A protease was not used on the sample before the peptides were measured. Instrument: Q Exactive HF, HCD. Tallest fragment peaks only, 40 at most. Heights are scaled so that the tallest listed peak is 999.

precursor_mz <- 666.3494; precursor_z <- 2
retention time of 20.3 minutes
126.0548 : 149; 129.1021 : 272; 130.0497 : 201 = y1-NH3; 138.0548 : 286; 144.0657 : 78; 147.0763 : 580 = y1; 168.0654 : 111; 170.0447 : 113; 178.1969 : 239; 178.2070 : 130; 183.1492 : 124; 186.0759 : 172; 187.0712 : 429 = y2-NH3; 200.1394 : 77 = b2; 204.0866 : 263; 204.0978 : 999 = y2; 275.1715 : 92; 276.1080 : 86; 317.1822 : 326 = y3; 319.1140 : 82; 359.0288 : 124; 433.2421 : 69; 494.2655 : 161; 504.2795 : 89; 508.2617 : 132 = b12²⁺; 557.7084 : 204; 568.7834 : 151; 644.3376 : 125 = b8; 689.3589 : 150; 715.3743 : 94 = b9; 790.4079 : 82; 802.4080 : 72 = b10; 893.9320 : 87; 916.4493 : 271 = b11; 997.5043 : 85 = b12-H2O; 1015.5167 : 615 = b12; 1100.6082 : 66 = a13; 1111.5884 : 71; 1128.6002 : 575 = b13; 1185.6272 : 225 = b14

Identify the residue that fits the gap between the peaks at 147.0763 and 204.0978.
With a residue mass of 57.0215, glycine (G) matches the gap of 57.0215.

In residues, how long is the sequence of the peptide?
15 amino acid residues.

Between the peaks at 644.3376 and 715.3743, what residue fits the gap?
A residue mass of 71.0371, that of alanine (A), matches the observed gap of 71.0367.

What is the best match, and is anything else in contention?
AKSTAGGAASNVLGQ
ID confidence: high, 99%
Other possibilities: none

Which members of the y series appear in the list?
y1, y2 and y3.

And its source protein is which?
Uncharacterized protein (LOC112291085, A9RXR2), residues 292 to 306.

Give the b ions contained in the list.
b2, b8, b9, b10, b11, b12, b13 and b14.